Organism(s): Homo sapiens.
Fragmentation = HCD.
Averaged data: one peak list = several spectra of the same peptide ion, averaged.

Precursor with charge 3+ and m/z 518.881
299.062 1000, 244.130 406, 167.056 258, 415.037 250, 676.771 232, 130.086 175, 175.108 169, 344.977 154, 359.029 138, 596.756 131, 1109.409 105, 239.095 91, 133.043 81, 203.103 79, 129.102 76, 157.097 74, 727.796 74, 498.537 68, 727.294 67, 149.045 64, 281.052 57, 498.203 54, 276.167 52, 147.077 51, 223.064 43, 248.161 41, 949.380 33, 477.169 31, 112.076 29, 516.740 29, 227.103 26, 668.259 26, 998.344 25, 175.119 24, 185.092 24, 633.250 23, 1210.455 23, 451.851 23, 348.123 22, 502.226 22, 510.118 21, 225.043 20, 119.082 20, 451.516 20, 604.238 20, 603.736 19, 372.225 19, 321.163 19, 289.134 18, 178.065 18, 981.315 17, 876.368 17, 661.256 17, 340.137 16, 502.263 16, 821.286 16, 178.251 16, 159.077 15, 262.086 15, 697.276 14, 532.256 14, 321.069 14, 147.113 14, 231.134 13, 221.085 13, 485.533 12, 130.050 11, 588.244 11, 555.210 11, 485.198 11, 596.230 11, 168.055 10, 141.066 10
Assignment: TTC(+57.02)C(+57.02)RPSC(+57.02)C(+57.02)KPQ
Chance of being right: 0.99
Chemical formula: C58H99N21O21S4
Calculated mass: 1553.6207 Da
Share of listed intensity explained: 33%
Taxon: Homo sapiens
Residues whose order the peaks leave open: P6-C8
Peak annotations:
147.077,y1
244.130,y2
372.225,y3
532.256,y4
876.368,y7
516.740,y8²⁺
596.756,y9²⁺
676.771,y10²⁺
451.516,y10³⁺
727.294,y11²⁺
485.198,y11³⁺
203.103,b2
340.137,b5²⁺
130.050,y1-NH3
227.103,y2-NH3
588.244,y9-NH3²⁺
668.259,y10-NH3²⁺
185.092,b2-H2O
661.256,b5-H2O
175.108,a2
477.169,int. C(+57.02)C(+57.02)R
633.250,int. PSC(+57.02)C(+57.02)K
133.043,imm C(cam)
451.851,y10³⁺ 13C
485.533,y11³⁺ 13C
727.796,y11²⁺ 13C